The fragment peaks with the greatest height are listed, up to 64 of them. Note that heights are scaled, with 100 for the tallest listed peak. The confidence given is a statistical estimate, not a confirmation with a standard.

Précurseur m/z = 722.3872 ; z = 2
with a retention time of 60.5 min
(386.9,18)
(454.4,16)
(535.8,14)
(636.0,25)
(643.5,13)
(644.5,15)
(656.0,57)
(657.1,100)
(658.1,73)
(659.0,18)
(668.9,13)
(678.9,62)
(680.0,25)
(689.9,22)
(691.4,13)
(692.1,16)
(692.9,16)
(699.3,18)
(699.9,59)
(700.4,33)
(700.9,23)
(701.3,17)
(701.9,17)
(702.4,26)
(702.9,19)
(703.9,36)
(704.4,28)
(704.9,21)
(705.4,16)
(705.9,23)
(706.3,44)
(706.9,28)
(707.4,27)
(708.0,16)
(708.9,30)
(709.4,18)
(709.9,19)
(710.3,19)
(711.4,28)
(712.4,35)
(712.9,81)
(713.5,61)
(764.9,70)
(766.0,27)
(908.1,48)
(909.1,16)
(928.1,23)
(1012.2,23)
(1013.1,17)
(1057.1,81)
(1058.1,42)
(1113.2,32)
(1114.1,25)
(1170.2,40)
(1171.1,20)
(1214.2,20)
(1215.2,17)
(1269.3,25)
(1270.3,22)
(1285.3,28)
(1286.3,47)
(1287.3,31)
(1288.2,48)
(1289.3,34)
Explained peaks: 386.9 (y3); 636.0 (b4); 678.9 (y5); 680.0 (y5 isotope); 712.9 (parent-H2O^2); 764.9 (b5); 766.0 (b5 isotope); 928.1 (b6); 1012.2 (y8); 1013.1 (y8 isotope); 1057.1 (b7); 1058.1 (b7 isotope); 1113.2 (y9); 1114.1 (y9 isotope); 1170.2 (b8); 1171.1 (b8 isotope); 1269.3 (b9); 1270.3 (b9 isotope)
Best candidate: (tmt)-TTGFQ(deam)YELVR (confidence 0.98)
Molecular formula: C63[13C]4H103N14[15N]O20; Precursor mass error: -0.7 ppm; Cleavages seen: 8 of 9; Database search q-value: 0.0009; Precursor neutral mass: 1442.760 Da; Order not shown by the fragments: G3-F4

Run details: Sample organism: Homo sapiens. Experimental condition: material: lens capsule; fraction: 21% acetonitrile elution step. The digestion used trypsin. The fragmentation method was CID, and the measurements were made on Orbitrap Fusion. Fragments were measured at unit resolution, so match them within 0.5 m/z.